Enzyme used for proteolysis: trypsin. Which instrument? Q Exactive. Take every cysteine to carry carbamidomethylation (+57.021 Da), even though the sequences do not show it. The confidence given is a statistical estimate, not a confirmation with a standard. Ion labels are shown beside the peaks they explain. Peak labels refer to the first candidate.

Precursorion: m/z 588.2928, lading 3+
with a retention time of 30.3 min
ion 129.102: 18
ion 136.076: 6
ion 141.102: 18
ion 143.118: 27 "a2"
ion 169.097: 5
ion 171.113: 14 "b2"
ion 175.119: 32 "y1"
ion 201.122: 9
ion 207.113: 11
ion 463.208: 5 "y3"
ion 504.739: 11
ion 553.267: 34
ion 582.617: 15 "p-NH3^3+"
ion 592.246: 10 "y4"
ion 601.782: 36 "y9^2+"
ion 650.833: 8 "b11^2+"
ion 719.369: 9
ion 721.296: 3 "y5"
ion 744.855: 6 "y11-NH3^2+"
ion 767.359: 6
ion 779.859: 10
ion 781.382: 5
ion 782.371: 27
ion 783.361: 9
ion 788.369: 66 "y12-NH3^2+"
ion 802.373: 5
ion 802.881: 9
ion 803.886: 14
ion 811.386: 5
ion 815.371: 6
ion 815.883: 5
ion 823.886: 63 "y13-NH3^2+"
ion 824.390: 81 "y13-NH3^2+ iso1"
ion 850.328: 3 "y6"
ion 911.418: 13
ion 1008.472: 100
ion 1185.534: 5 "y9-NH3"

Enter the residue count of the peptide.
14 residues in total.

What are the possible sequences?
VASFRPVREEECQR
Confidence: 99%
Next best: -

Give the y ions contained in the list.
y1, y3, y4, y5, y6 and y9.

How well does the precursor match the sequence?
Calc. m/z 588.2933, error -0.8 ppm.

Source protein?
Cytochrome P450 83B1 (CYP83B1, O65782), residues 139 to 152; the same sequence is also encoded elsewhere (other genes: 1).

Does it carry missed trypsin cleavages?
1, located after R8.